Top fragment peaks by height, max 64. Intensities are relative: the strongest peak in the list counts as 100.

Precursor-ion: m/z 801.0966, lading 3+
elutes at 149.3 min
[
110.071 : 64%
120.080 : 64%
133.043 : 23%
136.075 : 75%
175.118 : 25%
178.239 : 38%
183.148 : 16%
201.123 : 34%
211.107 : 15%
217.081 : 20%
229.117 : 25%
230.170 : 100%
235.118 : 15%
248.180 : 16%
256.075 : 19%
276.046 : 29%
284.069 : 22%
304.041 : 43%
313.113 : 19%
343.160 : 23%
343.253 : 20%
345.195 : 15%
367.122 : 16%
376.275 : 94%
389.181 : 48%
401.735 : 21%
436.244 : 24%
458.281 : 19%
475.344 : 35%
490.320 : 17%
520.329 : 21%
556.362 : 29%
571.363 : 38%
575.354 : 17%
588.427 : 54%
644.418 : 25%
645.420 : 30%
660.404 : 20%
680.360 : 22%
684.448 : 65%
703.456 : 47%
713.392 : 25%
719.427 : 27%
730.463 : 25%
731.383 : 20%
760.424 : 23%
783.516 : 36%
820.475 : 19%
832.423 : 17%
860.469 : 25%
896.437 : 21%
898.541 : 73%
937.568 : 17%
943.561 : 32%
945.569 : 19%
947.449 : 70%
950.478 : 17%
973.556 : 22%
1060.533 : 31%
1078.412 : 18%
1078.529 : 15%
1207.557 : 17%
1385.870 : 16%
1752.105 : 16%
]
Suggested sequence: [TMT6plex]-DILLVDLNSEIDTNQNSLR (near certain, 99%)
Modifications: a TMT 6/10/11-plex tag on the N-terminus
Molecular formula: C99[13C]4H174N27[15N]O37
Calculated mass: 2400.2699 Da
Mass error: -0.8 ppm
Matched intensity: 27%
Cleavages seen: 11 of 18
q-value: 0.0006
Organism: Felis catus
Annotated peaks:
175.12 → y1
230.17 → intact tag
343.16 → DLN internal
345.20 → b1
458.28 → b2
571.36 → b3
684.45 → b4
731.38 → y6
783.52 → b5
832.42 → y7
898.54 → b6
947.45 → y8
1060.53 → y9

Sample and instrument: Species of origin: Felis catus. Conditions of this sample: material: kidney cortex. Digested with trypsin. Mass spectrometer: Orbitrap Fusion Lumos.